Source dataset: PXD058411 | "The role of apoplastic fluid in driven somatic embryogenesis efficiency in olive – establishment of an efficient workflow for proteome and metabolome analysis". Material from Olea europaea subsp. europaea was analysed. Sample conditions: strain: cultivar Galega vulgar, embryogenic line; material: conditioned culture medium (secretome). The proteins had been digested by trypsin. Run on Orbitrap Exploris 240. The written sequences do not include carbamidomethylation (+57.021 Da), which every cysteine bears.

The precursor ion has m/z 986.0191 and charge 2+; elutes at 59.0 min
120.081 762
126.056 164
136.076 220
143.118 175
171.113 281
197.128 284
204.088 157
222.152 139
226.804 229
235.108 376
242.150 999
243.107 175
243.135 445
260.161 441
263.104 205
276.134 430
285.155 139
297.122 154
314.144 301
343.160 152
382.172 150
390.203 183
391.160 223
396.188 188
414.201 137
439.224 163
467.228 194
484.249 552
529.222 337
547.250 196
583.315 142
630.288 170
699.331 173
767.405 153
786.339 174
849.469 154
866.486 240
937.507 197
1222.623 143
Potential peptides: {"AVANQPVSVAVEGGGIDFQL": "90%"}
Elemental formula: C87H139N23O29
Theoretical neutral mass: 1970.0109 Da
Error: +6.5 ppm
Share of listed intensity explained: 70%
Bonds covered: 8 of 19
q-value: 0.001
Protein's organism: Olea europaea
Observed mass: 1970.024 Da
Order taken from the database: A1-V2, N4-Q5, P6-S8, V11-G13, G14-F18, Q19-L20
Fragment assignments: 120.081 immonium F, 143.118 a2, 171.113 b2, 197.128 internal PV, 235.108 internal DF-CO, 242.150 b3, 243.107 internal NQ, 243.135 y2-NH3, 260.161 y2, 263.104 internal DF, 276.134 internal FQ, 285.155 internal VAN, 314.144 internal ANQ, 343.160 internal VEGG, 390.203 y3-NH3, 391.160 internal DFQ, 467.228 b5-NH3, 484.249 b5, 767.405 b8, 866.486 b9, 937.507 b10, 1222.623 b13